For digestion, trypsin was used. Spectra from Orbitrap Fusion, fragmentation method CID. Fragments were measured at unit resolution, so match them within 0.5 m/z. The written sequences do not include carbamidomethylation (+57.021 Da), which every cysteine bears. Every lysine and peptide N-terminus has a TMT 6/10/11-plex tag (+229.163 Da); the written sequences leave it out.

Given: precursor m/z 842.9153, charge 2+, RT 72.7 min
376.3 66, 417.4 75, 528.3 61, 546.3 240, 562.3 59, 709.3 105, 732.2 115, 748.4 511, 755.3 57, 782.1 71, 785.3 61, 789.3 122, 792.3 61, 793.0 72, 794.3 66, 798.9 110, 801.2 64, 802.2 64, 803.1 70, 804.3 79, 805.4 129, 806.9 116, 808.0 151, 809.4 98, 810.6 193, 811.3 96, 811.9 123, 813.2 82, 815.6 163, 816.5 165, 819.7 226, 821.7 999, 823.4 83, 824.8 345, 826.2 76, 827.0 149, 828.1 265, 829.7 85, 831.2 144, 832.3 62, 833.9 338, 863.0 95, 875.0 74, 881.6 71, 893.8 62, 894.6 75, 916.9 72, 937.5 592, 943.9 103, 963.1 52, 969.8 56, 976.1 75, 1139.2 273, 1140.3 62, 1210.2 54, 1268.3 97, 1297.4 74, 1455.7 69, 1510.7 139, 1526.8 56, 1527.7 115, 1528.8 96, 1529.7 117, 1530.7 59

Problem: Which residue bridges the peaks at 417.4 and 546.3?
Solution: Gap of 128.9 observed, consistent with residue mass 129.0 for glutamate (E).

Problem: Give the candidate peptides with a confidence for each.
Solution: {"SASSFLDSDELER": "almost certain"}

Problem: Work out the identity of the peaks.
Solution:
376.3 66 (?), 417.4 75 (y3), 528.3 61 (y4-H2O), 546.3 240 (y4), 562.3 59 (b4), 709.3 105 (b5), 732.2 115 (?), 748.4 511 (y6), 755.3 57 (?), 782.1 71 (?), 785.3 61 (?), 789.3 122 (?), 792.3 61 (?), 793.0 72 (?), 794.3 66 (?), 798.9 110 (?), 801.2 64 (?), 802.2 64 (?), 803.1 70 (?), 804.3 79 (?), 805.4 129 (?), 806.9 116 (?), 808.0 151 (?), 809.4 98 (?), 810.6 193 (?), 811.3 96 (?), 811.9 123 (?), 813.2 82 (?), 815.6 163 (?), 816.5 165 (?), 819.7 226 (?), 821.7 999 (?), 823.4 83 (?), 824.8 345 (?), 826.2 76 (?), 827.0 149 (?), 828.1 265 (?), 829.7 85 (?), 831.2 144 (?), 832.3 62 (?), 833.9 338 (precursor-H2O++), 863.0 95 (?), 875.0 74 (?), 881.6 71 (?), 893.8 62 (?), 894.6 75 (?), 916.9 72 (?), 937.5 592 (b7), 943.9 103 (?), 963.1 52 (?), 969.8 56 (?), 976.1 75 (?), 1139.2 273 (?), 1140.3 62 (?), 1210.2 54 (?), 1268.3 97 (?), 1297.4 74 (?), 1455.7 69 (?), 1510.7 139 (b12), 1526.8 56 (?), 1527.7 115 (?), 1528.8 96 (?), 1529.7 117 (?), 1530.7 59 (?)

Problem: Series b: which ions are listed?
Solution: b4, b5, b7 and b12.

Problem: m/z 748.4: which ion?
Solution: The peak at m/z 748.4 belongs to y6, i.e. the last 6 residues (SDELER), charge 1+.

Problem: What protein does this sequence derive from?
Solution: RNA-binding protein 39 (RBM39, Q14498), residues 334 to 346.